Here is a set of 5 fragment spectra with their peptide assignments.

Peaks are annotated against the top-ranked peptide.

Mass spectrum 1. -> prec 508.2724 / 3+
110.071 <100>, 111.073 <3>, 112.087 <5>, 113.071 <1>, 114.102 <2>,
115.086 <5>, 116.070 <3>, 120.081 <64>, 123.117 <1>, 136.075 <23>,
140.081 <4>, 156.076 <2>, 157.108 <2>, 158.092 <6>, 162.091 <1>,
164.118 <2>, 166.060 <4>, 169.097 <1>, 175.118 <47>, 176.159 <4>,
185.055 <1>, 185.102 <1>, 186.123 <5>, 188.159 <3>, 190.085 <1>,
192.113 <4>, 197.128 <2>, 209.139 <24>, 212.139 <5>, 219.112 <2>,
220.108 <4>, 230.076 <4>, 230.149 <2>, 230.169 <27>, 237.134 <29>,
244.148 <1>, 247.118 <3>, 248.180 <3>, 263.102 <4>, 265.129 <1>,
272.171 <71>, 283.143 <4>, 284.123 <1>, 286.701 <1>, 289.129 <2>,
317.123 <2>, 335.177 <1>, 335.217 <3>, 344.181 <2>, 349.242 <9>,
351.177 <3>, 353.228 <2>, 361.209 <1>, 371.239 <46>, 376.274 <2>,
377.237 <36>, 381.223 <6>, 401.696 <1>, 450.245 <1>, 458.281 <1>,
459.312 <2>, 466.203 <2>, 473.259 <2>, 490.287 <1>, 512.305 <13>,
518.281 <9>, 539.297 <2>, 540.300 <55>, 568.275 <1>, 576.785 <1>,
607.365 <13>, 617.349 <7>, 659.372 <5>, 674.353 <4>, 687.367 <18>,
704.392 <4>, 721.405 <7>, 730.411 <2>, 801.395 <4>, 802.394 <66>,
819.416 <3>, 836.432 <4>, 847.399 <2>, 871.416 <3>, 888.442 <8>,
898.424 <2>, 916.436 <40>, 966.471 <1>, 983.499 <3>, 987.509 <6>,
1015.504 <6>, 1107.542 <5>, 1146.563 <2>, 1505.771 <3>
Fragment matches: 175.12 (y(1)) | 272.17 (y(2)) | 371.24 (y(3)) | 186.12 (y(3)(2+)) | 607.37 (y(5)) | 721.41 (y(6)) | 361.21 (y(6)(2+)) | 836.43 (y(7)) | 983.50 (y(8)) | 1146.56 (y(9)) | 377.24 (b(1)) | 540.30 (b(2)) | 687.37 (b(3)) | 802.39 (b(4)) | 916.44 (b(5)) | 1015.50 (b(6)) | 576.79 (b(7)(2+)) | 157.11 (y(1)-18) | 158.09 (y(1)-17) | 353.23 (y(3)-18) | 490.29 (y(4)-18) | 966.47 (y(8)-17) | 898.42 (b(5)-18) | 568.28 (b(7)-17(2+)) | 349.24 (a(1)) | 512.31 (a(2)) | 659.37 (a(3)) | 888.44 (a(5)) | 987.51 (a(6)) | 197.13 (int VP) | 209.14 (int VH-28) | 230.08 (int DN) | 237.13 (int VH) | 263.10 (int FD) | 351.18 (int NVH) | 450.25 (int NVHV) | 466.20 (int DNVH) | 110.07 (immonium H) | 112.09 (immonium R-17) | 120.08 (immonium F) | 136.08 (immonium Y) | 230.17 (tag ion) | 111.07 (immonium H+i)
Call: (tmt)-FYFDNVHVPR
ID confidence: 0.99
Other candidates: none
Monoisotopic mass: 1521.7931 Da
Matched intensity: 85%
Species: Nematostella vectensis
Measured neutral mass: 1521.795 Da

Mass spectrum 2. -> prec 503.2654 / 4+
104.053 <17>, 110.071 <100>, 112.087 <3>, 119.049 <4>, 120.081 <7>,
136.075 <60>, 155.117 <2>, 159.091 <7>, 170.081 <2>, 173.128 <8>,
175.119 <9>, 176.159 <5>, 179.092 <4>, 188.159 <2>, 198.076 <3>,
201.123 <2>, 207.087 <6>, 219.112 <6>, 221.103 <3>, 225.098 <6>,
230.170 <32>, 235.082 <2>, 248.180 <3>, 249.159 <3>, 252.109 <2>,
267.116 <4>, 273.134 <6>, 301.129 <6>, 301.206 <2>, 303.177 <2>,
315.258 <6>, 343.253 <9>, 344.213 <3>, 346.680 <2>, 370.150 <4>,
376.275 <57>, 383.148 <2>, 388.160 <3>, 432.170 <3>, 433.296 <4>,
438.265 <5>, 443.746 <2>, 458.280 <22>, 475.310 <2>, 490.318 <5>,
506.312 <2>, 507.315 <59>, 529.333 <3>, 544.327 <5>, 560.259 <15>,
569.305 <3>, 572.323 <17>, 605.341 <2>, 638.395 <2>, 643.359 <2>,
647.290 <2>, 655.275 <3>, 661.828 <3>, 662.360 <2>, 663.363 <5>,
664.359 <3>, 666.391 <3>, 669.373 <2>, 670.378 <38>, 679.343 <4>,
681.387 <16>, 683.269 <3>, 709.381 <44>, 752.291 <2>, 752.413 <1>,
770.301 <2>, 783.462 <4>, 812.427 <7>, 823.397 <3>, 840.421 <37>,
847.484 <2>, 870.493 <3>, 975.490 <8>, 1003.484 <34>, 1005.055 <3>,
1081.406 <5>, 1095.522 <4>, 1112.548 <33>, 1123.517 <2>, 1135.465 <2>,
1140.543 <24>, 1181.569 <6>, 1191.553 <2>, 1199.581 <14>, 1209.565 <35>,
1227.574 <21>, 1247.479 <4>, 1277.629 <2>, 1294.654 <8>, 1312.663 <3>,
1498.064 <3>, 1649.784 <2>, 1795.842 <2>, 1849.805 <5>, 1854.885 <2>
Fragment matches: 376.28 (y(1)) | 507.32 (y(2)) | 670.38 (y(3)) | 783.46 (y(4)) | 870.49 (y(5)) | 343.25 (b(1)) | 458.28 (b(2)) | 572.32 (b(3)) | 709.38 (b(4)) | 840.42 (b(5)) | 1003.48 (b(6)) | 1140.54 (b(7)) | 1227.57 (b(8)) | 1649.78 (y(11)-18) | 346.68 (b(4)-17(2+)) | 823.40 (b(5)-17) | 1123.52 (b(7)-17) | 1209.57 (b(8)-18) | 661.83 (b(9)-18(2+)) | 315.26 (a(1)) | 544.33 (a(3)) | 681.39 (a(4)) | 812.43 (a(5)) | 975.49 (a(6)) | 1112.55 (a(7)) | 1199.58 (a(8)) | 173.13 (int SL-28) | 201.12 (int SL) | 207.09 (int HS-18) | 225.10 (int HS) | 252.11 (int NH) | 273.13 (int YH-28) | 301.13 (int YH) | 370.15 (int YHS-18) | 383.15 (int NHM) | 388.16 (int YHS) | 432.17 (int HMY) | 104.05 (immonium M) | 110.07 (immonium H) | 136.08 (immonium Y) | 230.17 (tag ion)
Call: (tmt)-IDNHMYHSLYMK(tmt)
ID confidence: 0.99
Other candidates: none
Monoisotopic mass: 2009.0269 Da
Matched intensity: 79%
Species: Nematostella vectensis
Measured neutral mass: 2009.032 Da

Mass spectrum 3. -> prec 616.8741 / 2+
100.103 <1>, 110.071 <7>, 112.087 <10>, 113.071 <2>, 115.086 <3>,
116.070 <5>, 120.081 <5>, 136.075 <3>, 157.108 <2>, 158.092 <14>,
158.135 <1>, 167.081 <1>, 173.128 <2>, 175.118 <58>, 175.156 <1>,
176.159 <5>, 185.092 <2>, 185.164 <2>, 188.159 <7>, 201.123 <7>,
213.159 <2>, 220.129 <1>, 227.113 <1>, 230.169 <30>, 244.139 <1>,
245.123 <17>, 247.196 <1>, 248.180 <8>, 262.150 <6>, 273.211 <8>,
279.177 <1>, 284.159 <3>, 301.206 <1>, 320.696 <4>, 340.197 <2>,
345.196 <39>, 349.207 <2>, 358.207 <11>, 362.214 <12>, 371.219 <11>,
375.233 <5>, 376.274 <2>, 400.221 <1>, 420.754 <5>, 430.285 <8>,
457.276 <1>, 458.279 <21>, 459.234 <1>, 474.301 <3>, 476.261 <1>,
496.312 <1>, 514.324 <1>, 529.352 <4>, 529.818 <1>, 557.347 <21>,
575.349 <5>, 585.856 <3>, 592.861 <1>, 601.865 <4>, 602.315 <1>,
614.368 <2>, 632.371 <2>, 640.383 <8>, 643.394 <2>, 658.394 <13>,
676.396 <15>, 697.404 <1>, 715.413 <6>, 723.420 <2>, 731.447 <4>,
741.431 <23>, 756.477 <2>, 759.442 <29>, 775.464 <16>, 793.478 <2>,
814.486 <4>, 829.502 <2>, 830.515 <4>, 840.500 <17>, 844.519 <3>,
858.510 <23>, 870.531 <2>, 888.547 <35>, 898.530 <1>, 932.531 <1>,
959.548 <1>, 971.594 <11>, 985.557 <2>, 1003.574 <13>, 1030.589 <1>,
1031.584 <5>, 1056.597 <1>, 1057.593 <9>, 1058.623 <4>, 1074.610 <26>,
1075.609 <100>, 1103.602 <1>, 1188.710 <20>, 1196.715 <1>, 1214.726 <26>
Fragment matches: 175.12 (y(1)) | 262.15 (y(2)) | 375.23 (y(3)) | 474.30 (y(4)) | 575.35 (y(5)) | 676.40 (y(6)) | 775.46 (y(7)) | 888.55 (y(8)) | 345.20 (b(1)) | 458.28 (b(2)) | 557.35 (b(3)) | 658.39 (b(4)) | 759.44 (b(5)) | 858.51 (b(6)) | 971.59 (b(7)) | 1058.62 (b(8)) | 157.11 (y(1)-18) | 158.09 (y(1)-17) | 244.14 (y(2)-18) | 245.12 (y(2)-17) | 358.21 (y(3)-17) | 457.28 (y(4)-17) | 870.53 (y(8)-18) | 640.38 (b(4)-18) | 741.43 (b(5)-18) | 840.50 (b(6)-18) | 430.29 (a(2)) | 529.35 (a(3)) | 731.45 (a(5)) | 830.52 (a(6)) | 173.13 (int VT-28) | 185.16 (int LV-28) | 201.12 (int VT) | 213.16 (int LV) | 112.09 (immonium R-17) | 230.17 (tag ion)
Call: (tmt)-DLVTTVLSR
ID confidence: 0.99
Other candidates: none
Monoisotopic mass: 1231.7339 Da
Matched intensity: 57%
Species: Nematostella vectensis
Measured neutral mass: 1231.734 Da

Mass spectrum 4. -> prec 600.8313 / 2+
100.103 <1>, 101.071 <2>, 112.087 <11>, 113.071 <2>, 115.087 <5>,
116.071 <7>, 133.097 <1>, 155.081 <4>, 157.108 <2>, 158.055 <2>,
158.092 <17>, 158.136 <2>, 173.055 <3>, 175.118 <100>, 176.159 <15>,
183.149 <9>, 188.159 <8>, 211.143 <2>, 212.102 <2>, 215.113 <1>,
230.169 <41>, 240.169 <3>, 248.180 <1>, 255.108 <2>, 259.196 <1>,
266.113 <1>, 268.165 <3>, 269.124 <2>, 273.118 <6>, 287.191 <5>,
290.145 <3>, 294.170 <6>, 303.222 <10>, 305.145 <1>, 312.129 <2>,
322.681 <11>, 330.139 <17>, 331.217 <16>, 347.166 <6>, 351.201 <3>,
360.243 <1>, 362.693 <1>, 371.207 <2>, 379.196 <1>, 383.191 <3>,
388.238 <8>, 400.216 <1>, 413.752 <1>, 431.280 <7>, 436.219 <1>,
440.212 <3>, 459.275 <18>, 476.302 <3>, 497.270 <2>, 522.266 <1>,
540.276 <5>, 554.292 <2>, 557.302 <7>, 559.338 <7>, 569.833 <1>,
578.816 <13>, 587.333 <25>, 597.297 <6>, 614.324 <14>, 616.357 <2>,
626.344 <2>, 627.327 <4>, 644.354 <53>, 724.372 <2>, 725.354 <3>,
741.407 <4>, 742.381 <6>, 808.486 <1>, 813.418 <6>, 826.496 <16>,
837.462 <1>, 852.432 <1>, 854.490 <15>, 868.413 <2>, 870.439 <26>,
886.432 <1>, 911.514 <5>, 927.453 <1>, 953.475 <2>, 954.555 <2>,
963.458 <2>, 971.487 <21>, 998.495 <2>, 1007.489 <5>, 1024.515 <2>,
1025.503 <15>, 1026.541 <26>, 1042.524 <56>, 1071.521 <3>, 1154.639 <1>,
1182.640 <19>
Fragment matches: 175.12 (y(1)) | 290.15 (y(2)) | 347.17 (y(3)) | 557.30 (y(5)) | 614.32 (y(6)) | 742.38 (y(7)) | 813.42 (y(8)) | 870.44 (y(9)) | 331.22 (b(1)) | 388.24 (b(2)) | 459.28 (b(3)) | 587.33 (b(4)) | 644.35 (b(5)) | 741.41 (b(6)) | 854.49 (b(7)) | 911.51 (b(8)) | 1026.54 (b(9)) | 157.11 (y(1)-18) | 158.09 (y(1)-17) | 273.12 (y(2)-17) | 330.14 (y(3)-17) | 540.28 (y(5)-17) | 597.30 (y(6)-17) | 725.35 (y(7)-17) | 362.69 (y(7)-18(2+)) | 852.43 (y(9)-18) | 626.34 (b(5)-18) | 627.33 (b(5)-17) | 837.46 (b(7)-17) | 303.22 (a(1)) | 360.24 (a(2)) | 431.28 (a(3)) | 559.34 (a(4)) | 616.36 (a(5)) | 826.50 (a(7)) | 155.08 (int GP) | 173.06 (int GD) | 183.15 (int PI-28) | 211.14 (int PI) | 268.17 (int GPI) | 383.19 (int PIGD) | 101.07 (immonium Q) | 112.09 (immonium R-17) | 230.17 (tag ion)
Call: (tmt)-TGAQGPIGDR
ID confidence: 0.99
Other candidates: none
Monoisotopic mass: 1199.6461 Da
Matched intensity: 67%
Species: Nematostella vectensis
Measured neutral mass: 1199.648 Da

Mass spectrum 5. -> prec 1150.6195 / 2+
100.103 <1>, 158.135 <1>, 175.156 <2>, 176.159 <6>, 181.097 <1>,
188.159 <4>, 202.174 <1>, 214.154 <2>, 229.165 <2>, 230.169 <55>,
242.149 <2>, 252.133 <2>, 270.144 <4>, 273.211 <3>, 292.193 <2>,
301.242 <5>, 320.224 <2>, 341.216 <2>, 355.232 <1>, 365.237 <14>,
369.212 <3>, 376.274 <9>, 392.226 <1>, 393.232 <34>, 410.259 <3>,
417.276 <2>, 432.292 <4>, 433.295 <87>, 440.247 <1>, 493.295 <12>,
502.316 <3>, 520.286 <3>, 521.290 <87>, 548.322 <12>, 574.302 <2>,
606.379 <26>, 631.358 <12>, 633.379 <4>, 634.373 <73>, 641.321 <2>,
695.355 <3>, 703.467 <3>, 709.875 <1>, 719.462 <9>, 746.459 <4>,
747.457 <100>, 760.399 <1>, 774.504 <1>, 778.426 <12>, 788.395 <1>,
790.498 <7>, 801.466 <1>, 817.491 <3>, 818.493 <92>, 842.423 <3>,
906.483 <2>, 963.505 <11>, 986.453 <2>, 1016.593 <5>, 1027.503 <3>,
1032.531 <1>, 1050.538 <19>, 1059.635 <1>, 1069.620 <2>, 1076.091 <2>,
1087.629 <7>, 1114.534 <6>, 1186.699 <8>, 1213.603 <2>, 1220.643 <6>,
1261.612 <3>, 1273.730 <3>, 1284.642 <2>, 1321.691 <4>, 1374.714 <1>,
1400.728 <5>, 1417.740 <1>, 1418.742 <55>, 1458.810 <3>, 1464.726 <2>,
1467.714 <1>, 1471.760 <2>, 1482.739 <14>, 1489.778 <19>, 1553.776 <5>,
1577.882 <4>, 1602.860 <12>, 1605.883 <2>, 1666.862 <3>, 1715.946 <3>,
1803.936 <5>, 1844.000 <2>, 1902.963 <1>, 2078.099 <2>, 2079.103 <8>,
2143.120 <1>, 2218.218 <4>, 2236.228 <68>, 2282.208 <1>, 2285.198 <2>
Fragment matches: 376.27 (y(1)) | 433.30 (y(2)) | 548.32 (y(3)) | 695.36 (y(4)) | 842.42 (y(5)) | 1027.50 (y(7)) | 1114.53 (y(8)) | 1213.60 (y(9)) | 1284.64 (y(10)) | 1482.74 (y(12)) | 1553.78 (y(13)) | 1666.86 (y(14)) | 393.23 (b(1)) | 521.29 (b(2)) | 634.37 (b(3)) | 747.46 (b(4)) | 818.49 (b(5)) | 1016.59 (b(7)) | 1087.63 (b(8)) | 1186.70 (b(9)) | 1273.73 (b(10)) | 1458.81 (b(12)) | 1605.88 (b(13)) | 631.36 (y(4)-64) | 778.43 (y(5)-64) | 906.48 (y(6)-64) | 963.51 (y(7)-64) | 1050.54 (y(8)-64) | 1220.64 (y(10)-64) | 1321.69 (y(11)-64) | 1418.74 (y(12)-64) | 1464.73 (y(12)-18) | 1489.78 (y(13)-64) | 1602.86 (y(14)-64) | 1715.95 (y(15)-64) | 1844.00 (y(16)-64) | 801.47 (b(5)-17) | 1069.62 (b(8)-18) | 1803.94 (b(15)-64) | 365.24 (a(1)) | 493.30 (a(2)) | 606.38 (a(3)) | 719.46 (a(4)) | 790.50 (a(5)) | 1059.64 (a(8)) | 1577.88 (a(13)) | 214.15 (int QI-28) | 242.15 (int QI) | 252.13 (int APT-18) | 270.14 (int APT) | 355.23 (int QIL) | 369.21 (int PTAV) | 230.17 (tag ion)
Call: (tmt)-YQILAPTAVSGQFM(ox)DGK(tmt)
ID confidence: 0.99
Other candidates: none
Monoisotopic mass: 2299.2288 Da
Matched intensity: 83%
Species: Nematostella vectensis
Measured neutral mass: 2299.224 Da

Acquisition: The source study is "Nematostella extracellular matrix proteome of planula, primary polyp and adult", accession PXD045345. The material is from Nematostella vectensis. Protease: trypsin. Instrument | Q Exactive.